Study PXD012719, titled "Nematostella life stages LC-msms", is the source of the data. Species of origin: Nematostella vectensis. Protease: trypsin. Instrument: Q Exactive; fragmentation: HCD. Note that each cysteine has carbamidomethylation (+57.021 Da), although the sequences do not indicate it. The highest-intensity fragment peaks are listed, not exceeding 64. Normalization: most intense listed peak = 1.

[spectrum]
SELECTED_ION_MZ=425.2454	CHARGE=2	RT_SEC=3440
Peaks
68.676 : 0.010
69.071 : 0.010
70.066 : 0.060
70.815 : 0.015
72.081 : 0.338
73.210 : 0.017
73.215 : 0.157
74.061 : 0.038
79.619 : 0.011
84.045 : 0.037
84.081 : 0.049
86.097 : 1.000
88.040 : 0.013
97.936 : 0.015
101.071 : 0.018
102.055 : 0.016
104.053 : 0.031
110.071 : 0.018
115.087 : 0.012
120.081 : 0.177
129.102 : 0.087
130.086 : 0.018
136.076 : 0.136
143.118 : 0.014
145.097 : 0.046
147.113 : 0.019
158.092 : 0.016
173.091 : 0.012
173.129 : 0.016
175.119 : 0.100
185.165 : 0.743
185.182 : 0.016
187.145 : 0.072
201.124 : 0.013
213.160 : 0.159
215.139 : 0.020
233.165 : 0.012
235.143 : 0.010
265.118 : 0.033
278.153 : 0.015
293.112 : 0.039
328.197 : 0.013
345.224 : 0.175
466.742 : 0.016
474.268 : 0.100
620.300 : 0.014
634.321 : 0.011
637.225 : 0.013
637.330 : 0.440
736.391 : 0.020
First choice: LVYEGIR [95%]
Elemental formula: C39H64N10O11 | Precursor mass error: +0.8 ppm | Intensity explained: 76% | Bond coverage: 4 of 6 | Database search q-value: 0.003 | Protein's organism: Nematostella vectensis | Measured neutral mass: 848.476 Da
Assignments:
| m/z | ion |
|---|---|
| 72.081 | immonium V |
| 84.045 | immonium E-H2O |
| 86.097 | immonium L/I |
| 102.055 | immonium E |
| 136.076 | immonium Y |
| 158.092 | y1-NH3 |
| 175.119 | y1 |
| 185.165 | a2 |
| 213.160 | b2 |
| 265.118 | YE-CO internal |
| 293.112 | YE internal |
| 328.197 | y3-NH3 |
| 345.224 | y3 |
| 474.268 | y4 |
| 620.300 | y5-NH3 |
| 637.330 | y5 |